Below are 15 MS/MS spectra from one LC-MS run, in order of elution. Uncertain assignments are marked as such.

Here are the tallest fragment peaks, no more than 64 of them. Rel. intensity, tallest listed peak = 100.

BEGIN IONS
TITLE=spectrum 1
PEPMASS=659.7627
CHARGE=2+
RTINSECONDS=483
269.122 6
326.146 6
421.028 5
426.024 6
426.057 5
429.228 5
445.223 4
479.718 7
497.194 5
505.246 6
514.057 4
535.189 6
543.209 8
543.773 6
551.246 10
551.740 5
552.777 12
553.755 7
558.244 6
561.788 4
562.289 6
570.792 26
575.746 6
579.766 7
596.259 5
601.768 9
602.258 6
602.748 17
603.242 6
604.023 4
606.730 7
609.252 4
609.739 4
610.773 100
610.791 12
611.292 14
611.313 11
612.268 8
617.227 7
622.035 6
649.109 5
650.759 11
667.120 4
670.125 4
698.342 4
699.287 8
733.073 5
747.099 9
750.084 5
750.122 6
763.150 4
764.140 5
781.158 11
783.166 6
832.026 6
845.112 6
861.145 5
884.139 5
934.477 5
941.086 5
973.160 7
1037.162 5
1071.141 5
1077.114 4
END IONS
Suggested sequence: GGGPGKS[Phospho]PTRGS[Phospho]T 0.50; else GGGPGKS[Phospho]PT[Phospho]RGST 0.30; else GGGPGKSPT[Phospho]RGS[Phospho]T 0.05; else none of these 0.15
Too few site-determining ions to place the modification firmly.
Organism: Homo sapiens
Assignments (best match):
y(8)++ 497.19
y(11)++ 602.75
b(4) 269.12
b(5) 326.15
y(11)-H3PO4++ 553.76
b(10)-NH3++ 479.72
b(11)-H3PO4 934.48
b(12)-H3PO4++ 551.25
parent-H3PO4++ 610.77
parent-H2O++ 650.76

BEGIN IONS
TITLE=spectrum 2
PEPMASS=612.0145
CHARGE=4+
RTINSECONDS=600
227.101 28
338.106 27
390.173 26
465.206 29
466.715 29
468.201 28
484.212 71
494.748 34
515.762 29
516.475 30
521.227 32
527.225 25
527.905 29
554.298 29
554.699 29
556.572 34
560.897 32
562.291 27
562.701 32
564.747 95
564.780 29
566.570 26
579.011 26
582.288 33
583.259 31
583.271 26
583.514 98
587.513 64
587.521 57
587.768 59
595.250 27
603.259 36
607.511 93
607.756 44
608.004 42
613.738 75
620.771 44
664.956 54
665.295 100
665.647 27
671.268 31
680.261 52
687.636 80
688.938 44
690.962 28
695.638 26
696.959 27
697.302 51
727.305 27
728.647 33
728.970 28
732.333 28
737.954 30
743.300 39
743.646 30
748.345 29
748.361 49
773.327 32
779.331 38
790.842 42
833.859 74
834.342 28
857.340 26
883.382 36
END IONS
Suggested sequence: KSAS[Phospho]PEVSEGHENQHGQESEAK 0.65; else KS[Phospho]ASPEVSEGHENQHGQESEAK 0.20
Too few site-determining ions to place the modification firmly.
Organism: Homo sapiens
Assignments (best match):
y(7) 748.35
y(12)++ 697.30
y(12)+++ 465.21
y(13)+++ 484.21
y(14)+++ 527.23
y(15)++ 833.86
y(16)++ 883.38
b(6) 680.26
b(7) 779.33
b(7)++ 390.17
b(11)++ 595.25
b(15)+++ 566.57
b(18)+++ 671.27
b(20)+++ 743.30
b(6)-H3PO4 582.29
parent-H3PO4++++ 587.52
parent-H2O++++ 607.51
parent-NH3++++ 607.76
parent-H3PO4++++ iso1 587.77
parent-NH3++++ iso1 608.00

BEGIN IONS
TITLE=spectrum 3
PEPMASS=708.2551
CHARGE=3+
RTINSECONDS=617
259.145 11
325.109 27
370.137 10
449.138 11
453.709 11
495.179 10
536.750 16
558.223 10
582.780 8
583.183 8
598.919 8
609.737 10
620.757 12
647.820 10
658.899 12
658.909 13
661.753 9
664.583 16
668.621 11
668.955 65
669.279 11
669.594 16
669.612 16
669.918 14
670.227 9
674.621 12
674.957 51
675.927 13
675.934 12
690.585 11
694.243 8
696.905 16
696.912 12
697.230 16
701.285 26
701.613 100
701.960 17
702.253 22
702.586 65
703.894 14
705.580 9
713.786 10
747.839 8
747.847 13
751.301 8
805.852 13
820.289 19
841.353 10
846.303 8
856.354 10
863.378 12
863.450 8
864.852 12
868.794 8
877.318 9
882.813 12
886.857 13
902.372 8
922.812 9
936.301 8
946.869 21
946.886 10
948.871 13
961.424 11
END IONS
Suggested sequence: [Gln->pyro-Glu]-QNGSNDSDRYSDNEEDS[Phospho]K 0.30; else [Gln->pyro-Glu]-QNGSNDSDRYS[Phospho]DNEEDSK 0.15; else [Gln->pyro-Glu]-QNGSNDSDRY[Phospho]SDNEEDSK 0.10; else none of these 0.45
Too few site-determining ions to place the modification firmly.
Assignments (best match):
y(13)++ 820.29
y(14)++ 877.32
b(4) 370.14
b(12)++ 661.75
y(12)-H3PO4++ 713.79
y(14)-NH3++ 868.79
parent-H2O+++ 702.25
parent-NH3+++ 702.59

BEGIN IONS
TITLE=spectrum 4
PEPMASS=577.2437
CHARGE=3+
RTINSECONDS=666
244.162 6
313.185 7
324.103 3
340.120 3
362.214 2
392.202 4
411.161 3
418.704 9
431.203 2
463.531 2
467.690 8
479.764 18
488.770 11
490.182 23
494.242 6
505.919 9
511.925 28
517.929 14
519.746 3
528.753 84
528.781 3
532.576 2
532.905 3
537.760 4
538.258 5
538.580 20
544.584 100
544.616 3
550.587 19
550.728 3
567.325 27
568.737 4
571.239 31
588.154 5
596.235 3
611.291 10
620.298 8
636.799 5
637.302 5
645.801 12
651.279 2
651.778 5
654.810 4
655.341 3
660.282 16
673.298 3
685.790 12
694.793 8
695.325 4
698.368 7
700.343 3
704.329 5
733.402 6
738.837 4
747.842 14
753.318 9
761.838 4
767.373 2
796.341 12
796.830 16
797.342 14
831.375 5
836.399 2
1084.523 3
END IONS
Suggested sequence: HSDSIARS[Phospho]PC[Carbamidomethyl]KS[Phospho]PK 0.95
Modified residues: phosphorylation on S8, carbamidomethylation on C10 and phosphorylation on S12
Calculated monoisotopic mass: 1728.7056 Da
Organism: Homo sapiens
Assignments:
y(2) 244.16
y(3) 411.16
y(6) 796.34
y(12)++ 753.32
y(13)++ 796.83
b(3) 340.12
b(7) 767.37
b(8)++ 467.69
b(10)++ 596.24
b(11)++ 660.28
y(3)-H3PO4 313.19
y(6)-H3PO4 698.37
y(12)-H3PO4++ 704.33
y(13)-H3PO4++ 747.84
b(8)-H3PO4 836.40
b(8)-H3PO4++ 418.70
b(11)-H3PO4++ 611.29
b(11)-H2O++ 651.28
b(11)-NH3++ 651.78
b(12)-H3PO4++ 694.79
parent-H3PO4+++ 544.58
parent-H2O+++ 571.24
internal RS[Phospho] 324.10

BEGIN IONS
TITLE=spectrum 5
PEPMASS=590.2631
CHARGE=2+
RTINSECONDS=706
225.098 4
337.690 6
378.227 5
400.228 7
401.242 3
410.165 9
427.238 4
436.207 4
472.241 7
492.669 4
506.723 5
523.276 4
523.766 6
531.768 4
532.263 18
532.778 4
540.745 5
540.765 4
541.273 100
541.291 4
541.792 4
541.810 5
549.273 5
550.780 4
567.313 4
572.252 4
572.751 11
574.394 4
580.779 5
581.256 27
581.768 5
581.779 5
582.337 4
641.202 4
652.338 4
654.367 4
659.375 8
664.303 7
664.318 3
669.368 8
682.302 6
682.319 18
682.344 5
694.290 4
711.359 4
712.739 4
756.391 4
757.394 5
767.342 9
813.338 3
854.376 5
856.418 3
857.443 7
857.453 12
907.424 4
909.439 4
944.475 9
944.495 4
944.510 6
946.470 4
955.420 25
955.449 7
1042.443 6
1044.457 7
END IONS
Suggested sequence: HSTSSLS[Phospho]PQR 0.90; else HSTSS[Phospho]LSPQR 0.05
Too few site-determining ions to place the modification firmly.
Modified residues: phosphorylation on S7
Calculated monoisotopic mass: 1178.5081 Da
Organism: Homo sapiens
Assignments (best match):
y(3) 400.23
y(6) 767.34
y(7) 854.38
y(8) 955.42
y(9) 1042.44
b(2) 225.10
y(5)-H3PO4 582.34
y(6)-H3PO4 669.37
y(7)-H3PO4 756.39
y(8)-H3PO4 857.44
y(9)-H3PO4 944.48
b(7)-H3PO4 682.32
b(9)-H3PO4 907.42
parent-H3PO4++ 541.27
parent-H2O++ 581.26

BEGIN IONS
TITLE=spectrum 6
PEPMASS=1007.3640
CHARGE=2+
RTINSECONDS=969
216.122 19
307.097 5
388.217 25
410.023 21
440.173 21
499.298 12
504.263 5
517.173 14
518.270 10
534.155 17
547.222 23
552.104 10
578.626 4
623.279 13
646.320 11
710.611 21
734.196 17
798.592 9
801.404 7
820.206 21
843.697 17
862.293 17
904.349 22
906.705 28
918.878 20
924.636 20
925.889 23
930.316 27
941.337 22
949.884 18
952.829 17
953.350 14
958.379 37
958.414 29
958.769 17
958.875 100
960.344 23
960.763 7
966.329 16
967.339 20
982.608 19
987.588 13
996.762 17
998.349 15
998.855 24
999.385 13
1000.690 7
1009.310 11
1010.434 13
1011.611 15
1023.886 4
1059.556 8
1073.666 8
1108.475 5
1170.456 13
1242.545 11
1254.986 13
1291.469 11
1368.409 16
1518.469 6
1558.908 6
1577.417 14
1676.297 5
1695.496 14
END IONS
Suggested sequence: S[Phospho]RSTC[Carbamidomethyl]GDS[Phospho]EVEEESPGK 0.35; else S[Phospho]RS[Phospho]TC[Carbamidomethyl]GDSEVEEESPGK 0.10; else S[Phospho]RST[Phospho]C[Carbamidomethyl]GDSEVEEESPGK 0.05; else none of these 0.50
Too few site-determining ions to place the modification firmly.
Assignments (best match):
y(4) 388.22
y(10) 1170.46
b(11) 1368.41
b(14)-H2O 1695.50
parent-H3PO4++ 958.38
parent-H2O++ 998.35
parent-NH3++ 998.86

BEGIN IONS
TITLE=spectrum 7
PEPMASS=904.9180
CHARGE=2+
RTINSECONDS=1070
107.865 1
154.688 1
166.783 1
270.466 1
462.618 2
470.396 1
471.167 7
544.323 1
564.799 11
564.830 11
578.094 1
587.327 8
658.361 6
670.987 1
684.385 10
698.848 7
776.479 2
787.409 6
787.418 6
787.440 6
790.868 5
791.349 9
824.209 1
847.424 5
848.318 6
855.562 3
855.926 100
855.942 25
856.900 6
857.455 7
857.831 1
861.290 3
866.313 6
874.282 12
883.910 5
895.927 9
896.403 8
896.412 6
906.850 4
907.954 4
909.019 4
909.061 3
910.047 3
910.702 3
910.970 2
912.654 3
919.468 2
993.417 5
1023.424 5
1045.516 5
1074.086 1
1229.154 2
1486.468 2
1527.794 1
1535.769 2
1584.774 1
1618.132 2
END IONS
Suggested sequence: LNSEAS[Phospho]PSREAINGQR 0.60; else LNSEASPS[Phospho]REAINGQR 0.30
Too few site-determining ions to place the modification firmly.
Organism: Homo sapiens
Assignments (best match):
y(5) 587.33
y(6) 658.36
y(7) 787.41
y(14)++ 791.35
b(8) 866.31
y(13)-H3PO4++ 698.85
b(8)-H2O 848.32
parent-H3PO4++ 855.93
parent-H2O++ 895.93
parent-NH3++ 896.40

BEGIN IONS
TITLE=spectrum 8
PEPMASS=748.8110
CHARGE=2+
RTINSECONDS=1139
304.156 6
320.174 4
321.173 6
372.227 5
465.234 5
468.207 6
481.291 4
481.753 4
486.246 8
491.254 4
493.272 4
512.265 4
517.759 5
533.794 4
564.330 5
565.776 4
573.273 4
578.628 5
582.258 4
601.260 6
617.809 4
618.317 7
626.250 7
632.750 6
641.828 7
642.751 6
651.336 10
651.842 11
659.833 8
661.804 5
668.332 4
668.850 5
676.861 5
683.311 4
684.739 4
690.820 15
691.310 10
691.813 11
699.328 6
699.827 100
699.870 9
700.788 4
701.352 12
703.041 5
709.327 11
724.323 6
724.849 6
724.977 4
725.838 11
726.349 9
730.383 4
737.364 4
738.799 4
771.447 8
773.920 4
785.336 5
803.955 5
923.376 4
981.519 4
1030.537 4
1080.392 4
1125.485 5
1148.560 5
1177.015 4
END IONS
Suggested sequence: RYPS[Phospho]SISSS[Phospho]PQK 0.35; else RYPSS[Phospho]ISSS[Phospho]PQK 0.20; else RYPSSIS[Phospho]SS[Phospho]PQK 0.10; else RYPS[Phospho]SISS[Phospho]SPQK 0.10; else none of these 0.25
Too few site-determining ions to place the modification firmly.
Assignments (best match):
y(3) 372.23
y(5) 626.25
y(9) 1080.39
b(2) 320.17
b(4)-H3PO4 486.25
b(5)-H3PO4 573.27
parent-H3PO4++ 699.83

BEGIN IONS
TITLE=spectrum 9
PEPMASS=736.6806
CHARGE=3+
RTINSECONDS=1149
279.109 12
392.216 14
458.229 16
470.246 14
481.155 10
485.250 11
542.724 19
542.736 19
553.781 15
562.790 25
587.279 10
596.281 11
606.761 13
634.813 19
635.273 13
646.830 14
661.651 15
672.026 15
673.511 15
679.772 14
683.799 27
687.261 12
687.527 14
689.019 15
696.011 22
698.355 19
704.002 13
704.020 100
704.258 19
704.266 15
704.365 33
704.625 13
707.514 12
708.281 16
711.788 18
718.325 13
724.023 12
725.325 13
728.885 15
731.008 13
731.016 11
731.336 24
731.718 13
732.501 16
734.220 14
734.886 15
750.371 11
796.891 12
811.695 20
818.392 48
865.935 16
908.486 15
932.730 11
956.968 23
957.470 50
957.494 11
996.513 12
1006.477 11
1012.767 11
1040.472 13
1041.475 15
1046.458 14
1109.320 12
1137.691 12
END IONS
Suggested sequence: KS[Phospho]PSRLS[Phospho]PAQGPPQPQSSAK 0.65; else KS[Phospho]PS[Phospho]RLSPAQGPPQPQSSAK 0.15; else KSPS[Phospho]RLS[Phospho]PAQGPPQPQSSAK 0.05
Too few site-determining ions to place the modification firmly.
Organism: Homo sapiens
Assignments (best match):
y(4) 392.22
y(9)++ 470.25
y(10) 996.51
y(11)++ 562.79
y(13)++ 646.83
y(18)++ 956.97
y(19)++ 1040.47
b(9)++ 542.74
b(10)++ 606.76
b(11)++ 635.27
b(12)++ 683.80
y(11)-H2O++ 553.78
b(7)-H3PO4 818.39
b(8)-H3PO4++ 458.23
b(12)-H3PO4++ 634.81
parent-H3PO4+++ 704.02
parent-NH3+++ 731.01
internal PSRLS[Phospho]P 718.33
parent-NH3+++ iso1 731.34
y(18)++ iso1 957.47

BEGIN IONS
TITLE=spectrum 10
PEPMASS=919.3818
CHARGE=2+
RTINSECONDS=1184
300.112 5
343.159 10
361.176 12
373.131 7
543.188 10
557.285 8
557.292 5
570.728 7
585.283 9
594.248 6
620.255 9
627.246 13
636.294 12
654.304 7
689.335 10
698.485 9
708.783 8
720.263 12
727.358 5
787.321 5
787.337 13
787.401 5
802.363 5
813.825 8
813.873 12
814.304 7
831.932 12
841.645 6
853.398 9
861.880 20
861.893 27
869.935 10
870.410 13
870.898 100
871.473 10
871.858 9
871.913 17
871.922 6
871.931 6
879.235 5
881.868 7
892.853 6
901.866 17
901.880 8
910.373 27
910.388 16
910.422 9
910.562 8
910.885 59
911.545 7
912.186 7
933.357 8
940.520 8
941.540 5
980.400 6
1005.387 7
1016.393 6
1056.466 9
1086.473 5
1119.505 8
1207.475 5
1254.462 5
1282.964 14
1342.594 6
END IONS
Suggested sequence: ENVELS[Phospho]PTTGHC[Carbamidomethyl]NSGR 0.85; else none of these 0.15
Modified residues: phosphorylation on S6 and carbamidomethylation on C12
Calculated monoisotopic mass: 1836.7462 Da
Organism: Homo sapiens
Assignments:
y(7) 787.32
y(10) 1086.47
b(3) 343.16
b(5) 585.28
b(6)-H3PO4 654.30
b(8)-NH3 933.36
a(5) 557.29
parent-H2O++ 910.37

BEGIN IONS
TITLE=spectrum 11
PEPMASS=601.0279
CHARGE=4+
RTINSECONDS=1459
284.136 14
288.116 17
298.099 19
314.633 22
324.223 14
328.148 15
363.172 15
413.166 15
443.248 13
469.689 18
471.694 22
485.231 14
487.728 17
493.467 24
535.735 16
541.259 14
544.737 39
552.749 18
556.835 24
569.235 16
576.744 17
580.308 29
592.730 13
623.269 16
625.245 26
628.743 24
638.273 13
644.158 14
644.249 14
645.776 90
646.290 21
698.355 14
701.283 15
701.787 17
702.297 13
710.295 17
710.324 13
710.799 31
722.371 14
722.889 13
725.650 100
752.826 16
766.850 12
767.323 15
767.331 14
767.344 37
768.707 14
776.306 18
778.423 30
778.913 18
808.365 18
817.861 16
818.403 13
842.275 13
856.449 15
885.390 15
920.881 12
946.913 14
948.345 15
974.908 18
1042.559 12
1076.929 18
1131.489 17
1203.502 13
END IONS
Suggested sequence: LLPEGEETLESDDEKDEHTSK 0.90
Modified residues: none
Calculated monoisotopic mass: 2400.0816 Da
Organism: Homo sapiens
Assignments:
y(9)++ 544.74
y(10) 1203.50
y(11)++ 645.78
y(12)++ 710.30
y(13)++ 766.85
y(17)++ 974.91
y(19)+++ 725.65
b(3) 324.22
y(9)-H2O++ 535.74
y(12)-H2O++ 701.28
y(12)-NH3++ 701.79
y(14)-H2O++ 808.37
internal PEGE 413.17

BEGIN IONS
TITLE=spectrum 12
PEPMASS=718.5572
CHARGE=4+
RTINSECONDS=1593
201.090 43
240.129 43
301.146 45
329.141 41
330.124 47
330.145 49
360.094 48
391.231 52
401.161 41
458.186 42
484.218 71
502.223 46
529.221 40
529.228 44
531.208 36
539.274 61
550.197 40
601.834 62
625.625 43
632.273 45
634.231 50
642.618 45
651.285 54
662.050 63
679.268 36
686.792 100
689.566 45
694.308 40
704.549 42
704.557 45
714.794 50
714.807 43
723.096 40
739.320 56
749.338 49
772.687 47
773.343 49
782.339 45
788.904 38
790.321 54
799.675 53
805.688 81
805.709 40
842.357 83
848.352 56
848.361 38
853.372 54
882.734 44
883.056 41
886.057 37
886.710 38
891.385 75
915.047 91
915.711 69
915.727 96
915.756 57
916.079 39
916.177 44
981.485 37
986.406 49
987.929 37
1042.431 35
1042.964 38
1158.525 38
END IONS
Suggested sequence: GAAEEAELEDS[Phospho]DDEEKPVKQDDFPK 0.90
Modified residues: phosphorylation on S11
Calculated monoisotopic mass: 2870.2019 Da
Organism: Homo sapiens
Assignments:
y(3) 391.23
y(6) 749.34
y(16)++ 986.41
y(21)+++ 848.36
y(22)+++ 891.39
y(23)+++ 915.05
b(4) 329.14
b(5) 458.19
b(6) 529.23
y(17)-NH3++ 1042.43
y(20)-H3PO4++ 1158.53
a(4) 301.15

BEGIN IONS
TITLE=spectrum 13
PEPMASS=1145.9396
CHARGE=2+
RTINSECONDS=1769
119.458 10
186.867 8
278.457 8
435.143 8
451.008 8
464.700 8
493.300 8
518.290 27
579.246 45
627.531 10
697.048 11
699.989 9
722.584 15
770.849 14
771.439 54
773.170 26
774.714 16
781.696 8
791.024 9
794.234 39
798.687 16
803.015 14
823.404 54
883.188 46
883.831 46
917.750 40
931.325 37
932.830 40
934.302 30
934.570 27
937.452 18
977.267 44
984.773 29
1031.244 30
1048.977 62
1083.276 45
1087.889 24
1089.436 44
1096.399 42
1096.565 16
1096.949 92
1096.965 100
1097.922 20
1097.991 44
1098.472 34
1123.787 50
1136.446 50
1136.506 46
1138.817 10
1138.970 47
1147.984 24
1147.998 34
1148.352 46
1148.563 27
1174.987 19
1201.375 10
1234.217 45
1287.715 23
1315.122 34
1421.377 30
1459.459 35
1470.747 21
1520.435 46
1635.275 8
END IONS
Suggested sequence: SAYQEYDS[Phospho]DS[Phospho]DVPEELKR 0.30; else S[Phospho]AYQEY[Phospho]DSDSDVPEELKR 0.10; else SAYQEY[Phospho]DSDS[Phospho]DVPEELKR 0.05; else SAYQEY[Phospho]DS[Phospho]DSDVPEELKR 0.05; else none of these 0.50
Too few site-determining ions to place the modification firmly.
Assignments (best match):
y(6) 771.44
b(5) 579.25
b(11) 1421.38
b(12) 1520.44
parent-H3PO4++ 1096.95

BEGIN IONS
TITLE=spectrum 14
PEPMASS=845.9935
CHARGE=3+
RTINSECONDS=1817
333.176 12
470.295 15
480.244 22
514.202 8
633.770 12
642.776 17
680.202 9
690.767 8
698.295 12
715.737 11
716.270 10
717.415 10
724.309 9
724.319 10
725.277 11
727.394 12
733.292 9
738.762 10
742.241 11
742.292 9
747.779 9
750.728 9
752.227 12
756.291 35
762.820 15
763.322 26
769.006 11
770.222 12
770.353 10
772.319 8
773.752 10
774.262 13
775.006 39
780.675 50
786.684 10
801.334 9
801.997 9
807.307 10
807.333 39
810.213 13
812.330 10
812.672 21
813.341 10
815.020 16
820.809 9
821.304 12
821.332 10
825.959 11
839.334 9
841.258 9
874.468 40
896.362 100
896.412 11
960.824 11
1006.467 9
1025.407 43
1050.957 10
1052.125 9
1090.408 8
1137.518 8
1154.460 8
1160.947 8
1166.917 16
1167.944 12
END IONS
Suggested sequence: KLVEEQFSS[Phospho]S[Phospho]SEEGDEDFEGK 0.25; else KLVEEQFS[Phospho]S[Phospho]SSEEGDEDFEGK 0.20; else KLVEEQFS[Phospho]SS[Phospho]SEEGDEDFEGK 0.20; else KLVEEQFS[Phospho]SSS[Phospho]EEGDEDFEGK 0.15; else none of these 0.20
Too few site-determining ions to place the modification firmly.
Assignments (best match):
y(3) 333.18
y(4) 480.24
y(6) 724.32
y(7) 839.33
y(8) 896.36
y(9) 1025.41
y(10) 1154.46
b(4) 470.30
b(6) 727.39
b(7) 874.47
b(12)++ 756.29
b(13)++ 820.81
b(19)++ 1166.92
y(7)-H2O 821.33
y(16)-NH3++ 960.82
b(11)-H3PO4++ 642.78
b(12)-NH3++ 747.78
parent-H3PO4+++ 813.34
b(13)++ iso1 821.30

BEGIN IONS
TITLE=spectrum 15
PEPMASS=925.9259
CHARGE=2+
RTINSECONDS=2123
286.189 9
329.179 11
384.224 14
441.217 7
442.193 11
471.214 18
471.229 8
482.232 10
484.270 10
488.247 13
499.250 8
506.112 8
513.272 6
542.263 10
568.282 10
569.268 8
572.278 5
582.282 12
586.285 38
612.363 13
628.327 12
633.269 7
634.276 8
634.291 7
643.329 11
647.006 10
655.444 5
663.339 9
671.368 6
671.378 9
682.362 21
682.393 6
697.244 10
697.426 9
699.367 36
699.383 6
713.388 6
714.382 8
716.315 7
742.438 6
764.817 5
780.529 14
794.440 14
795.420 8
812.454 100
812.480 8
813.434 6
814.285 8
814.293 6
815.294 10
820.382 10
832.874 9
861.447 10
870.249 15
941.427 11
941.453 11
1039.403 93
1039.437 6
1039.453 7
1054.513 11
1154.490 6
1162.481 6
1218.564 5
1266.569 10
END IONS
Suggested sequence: SVAAEGALLPQT[Phospho]PPS[Phospho]PR 0.90
Modified residues: phosphorylation on T12 and phosphorylation on S15
Calculated monoisotopic mass: 1849.8376 Da
Organism: Homo sapiens
Assignments:
y(5) 633.27
y(6) 814.29
y(8) 1039.40
y(15)++ 832.87
b(4) 329.18
b(7) 586.29
b(8) 699.37
b(9) 812.45
b(12) 1218.56
y(6)-H3PO4 716.32
y(8)-H3PO4 941.43
y(8)-H3PO4++ 471.21
y(9)-H3PO4 1054.51
b(7)-H2O 568.28
b(9)-H2O 794.44
a(8) 671.37

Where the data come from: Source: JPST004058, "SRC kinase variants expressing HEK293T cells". The material is from Homo sapiens. Lysate digested with EasyPep Mini kit; phosphopeptides enriched with High-Select TiO2 kit; LC-MS/MS. The sample: strain: HEK293T; material: cell lysate; extract: TiO2 phosphopeptide enrichment; genotype: GFP only (control). Cleaved with trypsin.